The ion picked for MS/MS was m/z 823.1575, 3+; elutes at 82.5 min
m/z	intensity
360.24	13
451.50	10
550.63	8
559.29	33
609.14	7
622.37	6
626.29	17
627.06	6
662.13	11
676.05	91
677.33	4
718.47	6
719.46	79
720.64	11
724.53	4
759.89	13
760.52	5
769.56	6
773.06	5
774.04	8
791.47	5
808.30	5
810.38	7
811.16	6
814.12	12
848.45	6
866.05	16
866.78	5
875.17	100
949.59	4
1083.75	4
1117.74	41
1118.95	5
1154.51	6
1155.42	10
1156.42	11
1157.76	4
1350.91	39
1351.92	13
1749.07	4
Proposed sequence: [TMTpro]-GLRPLELPAVPATEPGNK[TMTpro] [secure, 99%]
Modified residues: a TMTpro tag on the N-terminus and a TMTpro tag on K18
Elemental formula: C99[13C]14H189N25[15N]4O31
Calculated monoisotopic mass: 2466.4455 Da
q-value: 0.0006
Protein match: Spindlin interactor and repressor of chromatin-binding protein (SPINDOC, Q9BUA3)
Position in protein: 195-212
Stretches of unproven order: G1-L5, E6-L7, P8-A9, G16-N17
Matched peaks:
| m/z | ion |
|---|---|
| 451.50 | y1 +K[TMTpro] |
| 622.37 | y3 +GN |
| 719.46 | y4 +P |
| 360.24 | y4^2+ |
| 848.45 | y5 +E |
| 949.59 | y6 +T |
| 1117.74 | y8 +PA |
| 559.29 | y8^2+ |
| 609.14 | y9^2+ +V |
| 814.12 | y13^2+ |
| 1083.75 | b7 |
| 626.29 | b9^2+ +PA |
| 1350.91 | b10 +V |
| 676.05 | b10^2+ |
| 724.53 | b11^2+ +P |
| 759.89 | b12^2+ +A |
| 810.38 | b13^2+ +T |
| 1749.07 | b14 +E |
| 875.17 | b14^2+ |
| 866.05 | b14-H2O^2+ |
| 720.64 | y4 M+1 |
| 1351.92 | b10 M+1 |

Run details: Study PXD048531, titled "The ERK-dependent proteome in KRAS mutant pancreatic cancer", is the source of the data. The sample is from Homo sapiens. The proteins underwent trypsin digestion. Acquisition details: instrument Orbitrap Fusion Lumos, fragmentation CID. The fragment scans are low resolution (about ±0.5 m/z).